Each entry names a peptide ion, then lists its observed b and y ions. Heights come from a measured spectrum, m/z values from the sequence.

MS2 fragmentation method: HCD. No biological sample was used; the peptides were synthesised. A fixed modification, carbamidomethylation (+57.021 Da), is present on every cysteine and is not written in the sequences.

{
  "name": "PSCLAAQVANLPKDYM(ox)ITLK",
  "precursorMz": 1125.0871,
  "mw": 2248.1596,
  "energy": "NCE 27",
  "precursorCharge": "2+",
  "peak_list": {"458.207": [10, "b4"], "529.244": [20, "b5"], "600.281": [20, "b6"], "728.340": [20, "b7"], "827.408": [30, "b8"], "898.445": [10, "b9"], "1124.602": [50, "y9"], "1125.572": [999, "b11"], "1351.729": [10, "y11"], "1422.766": [30, "y12"], "1521.834": [10, "y13"]}
}

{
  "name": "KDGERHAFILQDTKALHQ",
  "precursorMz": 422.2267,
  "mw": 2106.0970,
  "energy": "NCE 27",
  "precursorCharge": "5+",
  "peak_list": {"147.076": [454, "y1"], "241.789": [13, "b6+++"], "244.129": [39, "b2"], "265.468": [13, "b7+++"], "284.135": [298, "y2"], "298.679": [78, "y5++"], "314.491": [39, "b8+++"], "349.203": [493, "y6++"], "351.861": [26, "y9+++"], "352.186": [26, "b9+++"], "362.180": [195, "b6++"], "397.219": [104, "y3"], "397.699": [558, "b7++"], "406.717": [117, "y7++"], "468.257": [389, "y4"], "470.746": [285, "y8++"], "470.909": [13, "b12+++"], "471.233": [999, "b8++"], "527.288": [519, "y9++"], "527.775": [714, "b9++"], "570.969": [26, "b15+++"], "583.830": [156, "y10++"], "584.317": [272, "b10++"], "586.294": [26, "b5"], "596.352": [91, "y5"], "648.346": [26, "b11++"], "657.364": [39, "y11++"], "697.399": [91, "y6"], "705.860": [26, "b12++"], "756.384": [26, "b13++"], "812.426": [182, "y7"], "940.485": [39, "y8"], "941.459": [39, "b8"]}
}

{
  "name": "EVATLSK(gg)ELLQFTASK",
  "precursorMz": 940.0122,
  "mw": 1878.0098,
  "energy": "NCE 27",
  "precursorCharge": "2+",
  "peak_list": {"147.113": [80, "y1"], "229.118": [190, "b2"], "234.145": [210, "y2"], "305.182": [220, "y3"], "401.203": [210, "b4"], "406.230": [350, "y4"], "553.298": [440, "y5"], "681.357": [519, "y6"], "683.372": [320, "y11++"], "739.914": [210, "y12++"], "790.438": [290, "y13++"], "794.441": [370, "y7"], "825.957": [360, "y14++"], "843.457": [130, "b7"], "907.525": [260, "y8"], "972.500": [150, "b8"], "1036.567": [559, "y9"], "1085.584": [180, "b9"], "1198.668": [190, "b10"], "1278.705": [300, "y10"], "1365.737": [999, "y11"], "1478.821": [310, "y12"], "1579.869": [190, "y13"], "1650.906": [120, "y14"]}
}

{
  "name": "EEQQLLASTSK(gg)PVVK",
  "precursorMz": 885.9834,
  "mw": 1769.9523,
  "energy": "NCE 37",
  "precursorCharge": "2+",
  "peak_list": {"147.113": [110, "y1"], "246.181": [290, "y2"], "259.092": [70, "b2"], "345.250": [40, "y3"], "387.151": [110, "b3"], "442.302": [999, "y4"], "515.210": [100, "b4"], "628.294": [100, "b5"], "684.440": [60, "y5"], "771.472": [80, "y6"], "872.520": [90, "y7"], "959.552": [210, "y8"], "1030.589": [260, "y9"], "1143.673": [160, "y10"], "1256.757": [60, "y11"]}
}

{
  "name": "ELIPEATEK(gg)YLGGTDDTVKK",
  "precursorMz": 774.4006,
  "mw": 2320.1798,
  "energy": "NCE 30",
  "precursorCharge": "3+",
  "peak_list": {"147.113": [40, "y1"], "243.134": [569, "b2"], "275.208": [70, "y2"], "356.218": [50, "b3"], "460.738": [10, "y9++"], "475.324": [50, "y4"], "517.280": [20, "y10++"], "590.351": [40, "y5"], "705.378": [30, "y6"], "719.880": [20, "y12++"], "784.402": [10, "y13++"], "806.425": [30, "y7"], "834.926": [50, "y14++"], "863.447": [70, "y8"], "870.444": [110, "y15++"], "883.441": [10, "b8"], "920.468": [350, "y9"], "934.965": [50, "y16++"], "983.492": [999, "y17++"], "1033.552": [140, "y10"], "1040.034": [60, "y18++"], "1196.616": [90, "y11"], "1438.754": [30, "y12"], "1567.796": [20, "y13"], "1668.844": [20, "y14"]}
}

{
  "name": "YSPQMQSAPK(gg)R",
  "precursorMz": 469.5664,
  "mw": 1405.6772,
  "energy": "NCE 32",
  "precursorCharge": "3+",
  "peak_list": {"175.119": [110, "y1"], "251.103": [170, "b2"], "257.658": [180, "y3++"], "293.177": [20, "y4++"], "417.257": [40, "y2"], "476.214": [100, "b4"], "514.310": [999, "y3"], "530.272": [10, "y8++"], "578.798": [200, "y9++"], "585.347": [180, "y4"], "607.254": [50, "b5"], "622.314": [20, "y10++"], "672.379": [470, "y5"], "735.313": [10, "b6"], "800.437": [170, "y6"], "931.478": [270, "y7"], "1059.536": [50, "y8"]}
}

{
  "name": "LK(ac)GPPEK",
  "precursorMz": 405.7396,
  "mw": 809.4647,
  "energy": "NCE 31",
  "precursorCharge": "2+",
  "peak_list": {"147.113": [120, "y1"], "276.155": [30, "y2"], "284.197": [170, "b2"], "341.218": [70, "b3"], "349.198": [90, "y6++"], "373.208": [200, "y3"], "438.271": [30, "b4"], "470.261": [340, "y4"], "527.282": [999, "y5"], "535.324": [10, "b5"], "664.366": [20, "b6"], "697.388": [500, "y6"]}
}

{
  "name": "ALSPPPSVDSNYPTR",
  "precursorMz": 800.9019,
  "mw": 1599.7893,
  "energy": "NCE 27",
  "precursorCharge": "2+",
  "peak_list": {"185.128": [20, "b2"], "272.160": [20, "b3"], "373.219": [10, "y3"], "568.273": [60, "y10++"], "616.799": [300, "y11++"], "665.325": [999, "y12++"], "708.841": [140, "y13++"], "737.358": [20, "y6"], "852.385": [20, "y7"], "1135.538": [100, "y10"], "1232.591": [150, "y11"], "1329.643": [40, "y12"], "1416.675": [10, "y13"]}
}

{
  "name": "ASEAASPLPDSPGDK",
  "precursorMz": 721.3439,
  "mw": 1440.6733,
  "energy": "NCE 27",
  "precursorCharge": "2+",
  "peak_list": {"147.113": [10, "y1"], "159.076": [80, "b2"], "288.119": [240, "b3"], "359.156": [290, "b4"], "416.214": [170, "y4"], "430.193": [180, "b5"], "463.235": [50, "y9++"], "503.246": [110, "y5"], "506.751": [50, "y10++"], "517.225": [170, "b6"], "614.278": [20, "b7"], "618.273": [10, "y6"], "642.309": [20, "y13++"], "715.326": [470, "y7"], "727.362": [70, "b8"], "828.410": [50, "y8"], "925.463": [999, "y9"], "1012.495": [539, "y10"], "1026.474": [20, "b11"], "1083.532": [230, "y11"], "1154.569": [80, "y12"]}
}